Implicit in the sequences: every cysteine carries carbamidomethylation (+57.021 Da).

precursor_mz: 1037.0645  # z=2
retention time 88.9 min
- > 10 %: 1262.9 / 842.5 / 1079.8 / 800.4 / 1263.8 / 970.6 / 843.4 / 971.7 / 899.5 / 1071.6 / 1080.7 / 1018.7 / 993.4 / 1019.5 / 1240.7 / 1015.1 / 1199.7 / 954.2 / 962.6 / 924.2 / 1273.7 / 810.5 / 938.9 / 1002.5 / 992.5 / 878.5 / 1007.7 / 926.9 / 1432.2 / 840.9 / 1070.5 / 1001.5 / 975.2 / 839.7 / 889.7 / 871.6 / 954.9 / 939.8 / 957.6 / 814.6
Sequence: TLRNLSDVATKQEGLESVL
Posterior probability: 90%
Other possibilities: none in contention
Modifications: none | Precursor mass error: +1.5 ppm | Intensity explained: 23% | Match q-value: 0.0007 | From protein: Junction plakoglobin (JUP, P14923) | Position in protein: 375-393 | Neutral mass: 2072.114 Da | Order not shown by the fragments: T1-D7, Q12-E16, S17-L19
Peak assignments: 800.4 -> b7; 970.6 -> b9; 899.5 -> b8; 1071.6 -> b10; 1199.7 -> b11; 1273.7 -> y12; 1002.5 -> y9; 878.5 -> b16 2+; 871.6 -> a8

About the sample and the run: In terms of species, the sample is from Homo sapiens. Sample details: method: Orbitrap Fusion Lumos, chymotrypsin digest, CID. The proteins underwent chymotrypsin digestion. Tandem mass spectra were obtained by CID. Expect fragment mass errors of up to 0.5 m/z.